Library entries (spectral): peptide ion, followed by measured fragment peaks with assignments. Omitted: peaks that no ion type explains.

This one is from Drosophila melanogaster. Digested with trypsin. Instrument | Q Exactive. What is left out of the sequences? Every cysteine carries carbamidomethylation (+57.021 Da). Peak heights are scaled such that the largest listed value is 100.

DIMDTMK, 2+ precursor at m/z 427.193
104.053:6 "immonium M"
129.102:22 "y1-H2O"
130.087:12 "y1-NH3"
147.113:19 "y1"
201.123:100 "a2"
219.079:2 "internal MD-CO"
229.118:11 "b2"
247.075:9 "internal MD"
260.141:1 "y2-H2O"
278.153:8 "y2"
330.112:6 "internal MDT-H2O"
348.123:15 "internal MDT"
379.201:15 "y3"
479.162:2 "internal MDTM"
494.228:16 "y4"
607.261:2 "y5-H2O"
625.267:64 "y5"
Confidence: 0.98